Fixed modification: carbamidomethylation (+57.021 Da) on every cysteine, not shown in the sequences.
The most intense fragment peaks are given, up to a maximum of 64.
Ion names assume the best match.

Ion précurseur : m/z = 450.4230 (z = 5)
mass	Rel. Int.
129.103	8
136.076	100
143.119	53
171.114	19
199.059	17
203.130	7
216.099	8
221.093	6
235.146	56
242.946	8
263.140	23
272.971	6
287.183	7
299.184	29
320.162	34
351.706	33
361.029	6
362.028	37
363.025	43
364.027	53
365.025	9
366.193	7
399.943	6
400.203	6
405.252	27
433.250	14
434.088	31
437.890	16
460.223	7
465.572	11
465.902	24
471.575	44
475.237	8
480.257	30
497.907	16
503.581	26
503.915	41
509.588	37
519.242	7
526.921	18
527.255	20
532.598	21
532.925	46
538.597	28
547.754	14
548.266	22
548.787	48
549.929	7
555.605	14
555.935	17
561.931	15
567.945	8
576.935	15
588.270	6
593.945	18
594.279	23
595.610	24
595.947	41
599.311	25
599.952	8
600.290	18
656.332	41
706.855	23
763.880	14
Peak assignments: y4++ 287.183, y5++ +E 351.706, y8++ +GAE 480.257, y9++ +H 548.787, y9+++ 366.193, y10++ +T 599.311, y11++ +N 656.332, y11+++ 437.890, y12++ +T 706.855, y12+++ 471.575, y13++ +N 763.880, y13+++ 509.588, y14+++ +S 538.597, b2 +VY 263.140, b3 +G 320.162, b4 +I 433.250, y1-H2O 129.103, a2 235.146, a4 405.252, int. GI-CO 143.119, int. GI 171.114, int. NT 216.099, int. YG 221.093, immonium Y 136.076
Best candidate: VYGIDSSNTNTHGAEERNRK, 99%
PTMs: none | Mass error: +7.0 ppm | Intensity explained: 48% | Source protein: Probable methyltransferase-like protein 25 (METTL25, Q8N6Q8) | Position in protein: 200-219 | Organism: Homo sapiens | Order not shown by the fragments: V1-Y2, D5-S6, G13-E15, R17-K20

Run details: Sample species: Homo sapiens. Proteolysis was carried out with trypsin. Acquired with HCD fragmentation.